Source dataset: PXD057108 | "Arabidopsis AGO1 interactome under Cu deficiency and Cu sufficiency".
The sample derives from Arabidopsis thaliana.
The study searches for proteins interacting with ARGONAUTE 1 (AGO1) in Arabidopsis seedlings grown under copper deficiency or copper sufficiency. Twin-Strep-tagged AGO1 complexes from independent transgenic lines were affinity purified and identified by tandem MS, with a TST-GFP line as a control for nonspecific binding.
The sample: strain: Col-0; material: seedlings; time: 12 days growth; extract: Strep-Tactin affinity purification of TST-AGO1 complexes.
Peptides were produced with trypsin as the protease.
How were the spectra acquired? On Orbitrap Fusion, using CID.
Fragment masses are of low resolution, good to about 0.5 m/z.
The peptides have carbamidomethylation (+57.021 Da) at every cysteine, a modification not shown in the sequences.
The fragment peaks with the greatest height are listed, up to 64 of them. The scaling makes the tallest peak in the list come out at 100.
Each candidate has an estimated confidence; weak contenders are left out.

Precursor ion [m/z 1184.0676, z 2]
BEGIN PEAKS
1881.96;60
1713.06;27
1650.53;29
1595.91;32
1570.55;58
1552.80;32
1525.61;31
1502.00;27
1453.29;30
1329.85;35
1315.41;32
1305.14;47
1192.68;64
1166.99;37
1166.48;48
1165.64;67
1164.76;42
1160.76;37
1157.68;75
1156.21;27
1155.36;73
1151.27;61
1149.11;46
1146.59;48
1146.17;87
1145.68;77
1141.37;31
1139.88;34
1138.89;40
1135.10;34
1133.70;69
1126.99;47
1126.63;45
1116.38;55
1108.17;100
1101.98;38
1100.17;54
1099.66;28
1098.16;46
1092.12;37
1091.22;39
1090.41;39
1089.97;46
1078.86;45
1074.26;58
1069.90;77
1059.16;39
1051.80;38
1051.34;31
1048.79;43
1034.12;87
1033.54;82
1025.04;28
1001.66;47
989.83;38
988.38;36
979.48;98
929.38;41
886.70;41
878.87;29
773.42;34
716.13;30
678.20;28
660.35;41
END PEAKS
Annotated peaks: 660.35 is y5; 773.42 is y6; 886.70 is y7; 1001.66 is y8; 1881.96 is y17; 1033.54 is y19++; 1091.22 is y20++; 929.38 is b10-H2O
Peptide candidates: {"VSDPSLGGAYNGTFDILNEQNR": "90%"}
Modified residues: none | Calculated mass: 2366.1139 Da | Precursor error: +2.9 ppm | Share of listed intensity explained: 13% | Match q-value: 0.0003 | Precursor neutral mass: 2366.121 Da